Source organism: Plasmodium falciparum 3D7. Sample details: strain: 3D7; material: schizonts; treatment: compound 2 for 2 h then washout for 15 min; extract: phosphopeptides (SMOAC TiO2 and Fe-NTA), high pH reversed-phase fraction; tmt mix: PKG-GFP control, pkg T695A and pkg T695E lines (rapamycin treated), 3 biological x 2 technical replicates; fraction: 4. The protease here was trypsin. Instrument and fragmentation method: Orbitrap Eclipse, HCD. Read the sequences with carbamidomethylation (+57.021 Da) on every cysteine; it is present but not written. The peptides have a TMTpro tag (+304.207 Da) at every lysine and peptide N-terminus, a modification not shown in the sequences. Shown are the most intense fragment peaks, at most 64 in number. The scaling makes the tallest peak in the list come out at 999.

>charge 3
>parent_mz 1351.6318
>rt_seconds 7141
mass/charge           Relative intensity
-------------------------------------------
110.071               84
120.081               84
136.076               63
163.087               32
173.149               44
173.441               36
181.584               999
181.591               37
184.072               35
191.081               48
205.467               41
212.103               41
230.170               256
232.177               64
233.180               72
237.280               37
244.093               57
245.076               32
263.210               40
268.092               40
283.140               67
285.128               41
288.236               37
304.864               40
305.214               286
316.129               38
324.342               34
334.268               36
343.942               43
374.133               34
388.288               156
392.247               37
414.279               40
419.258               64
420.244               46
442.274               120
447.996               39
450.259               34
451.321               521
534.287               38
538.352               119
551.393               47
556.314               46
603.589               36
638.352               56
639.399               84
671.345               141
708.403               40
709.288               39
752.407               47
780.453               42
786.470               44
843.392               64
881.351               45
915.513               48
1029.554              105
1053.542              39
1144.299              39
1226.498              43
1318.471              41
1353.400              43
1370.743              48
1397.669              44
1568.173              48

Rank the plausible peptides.
HNDGDKIDEQM(+15.99)S(+79.97)DINS(+79.97)VDLINEFTSK [0.90]

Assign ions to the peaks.
110.071 immonium H, 120.081 immonium F, 305.214 intact tag, 414.279 a1, 442.274 b1, 451.321 y1, 538.352 y2, 556.314 b2, 638.352 b6²⁺, 639.399 y3, 671.345 b3, 752.407 b8²⁺, 786.470 y4, 843.392 b5, 915.513 y5, 1029.554 y6, 1370.743 y9

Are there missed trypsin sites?
1, after K6.

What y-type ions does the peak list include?
y1, y2, y3, y4, y5, y6 and y9.

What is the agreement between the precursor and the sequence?
From the calculated m/z, 1351.6388, an error of -5.2 ppm follows.